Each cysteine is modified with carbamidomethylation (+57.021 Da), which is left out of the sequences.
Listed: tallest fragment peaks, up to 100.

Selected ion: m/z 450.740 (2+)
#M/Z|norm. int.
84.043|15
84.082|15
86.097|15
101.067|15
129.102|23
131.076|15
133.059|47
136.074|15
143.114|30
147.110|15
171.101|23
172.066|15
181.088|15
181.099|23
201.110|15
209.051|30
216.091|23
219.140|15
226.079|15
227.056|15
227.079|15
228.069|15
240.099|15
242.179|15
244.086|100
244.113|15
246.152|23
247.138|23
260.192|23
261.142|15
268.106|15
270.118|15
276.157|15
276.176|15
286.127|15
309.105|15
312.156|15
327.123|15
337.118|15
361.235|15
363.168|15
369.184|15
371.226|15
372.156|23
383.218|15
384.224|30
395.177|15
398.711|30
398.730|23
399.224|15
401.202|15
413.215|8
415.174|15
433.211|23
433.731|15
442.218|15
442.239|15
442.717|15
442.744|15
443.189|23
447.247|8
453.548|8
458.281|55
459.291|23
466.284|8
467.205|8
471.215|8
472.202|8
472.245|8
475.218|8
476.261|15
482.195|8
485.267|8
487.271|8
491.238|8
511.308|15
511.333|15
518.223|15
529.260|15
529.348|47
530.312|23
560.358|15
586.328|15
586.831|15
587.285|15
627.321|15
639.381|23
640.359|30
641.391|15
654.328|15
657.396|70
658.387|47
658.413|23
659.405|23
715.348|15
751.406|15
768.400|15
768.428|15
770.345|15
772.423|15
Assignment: DQQAPTLK, near certain
Modified residues: none | Formula: C38H65N11O14 | Precursor neutral mass: 899.465 Da | Residues the ladder does not order: D1-Q2
Fragment ions: {"b2": 244.09, "y6": 657.40, "y4": 458.28, "y5": 529.35, "y7-H2O++": 384.22, "y6-NH3": 640.36, "y1-H2O": 129.10, "a2": 216.09, "y2": 260.19, "b3": 372.16, "b4": 443.19, "y4 isotope": 459.29, "y6-H2O": 639.38, "Imm-Q-NH3": 84.04, "Imm-K-NH3": 84.08, "Imm-L/I": 86.10, "Imm-Q": 101.07, "y1": 147.11, "b2-H2O": 226.08, "b2-NH3": 227.06, "y2-H2O": 242.18, "y3": 361.24, "internal APTL": 383.22, "p-NH3++": 442.24, "p-NH3++ isotope": 442.74, "y5-H2O": 511.33, "y7-NH3": 768.43}

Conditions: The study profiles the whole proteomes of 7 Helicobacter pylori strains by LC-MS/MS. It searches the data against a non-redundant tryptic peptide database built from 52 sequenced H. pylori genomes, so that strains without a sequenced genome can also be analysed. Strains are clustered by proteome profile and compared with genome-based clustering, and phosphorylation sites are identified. Sample conditions: organism: Helicobacter pylori. Protein digestion was performed with trypsin.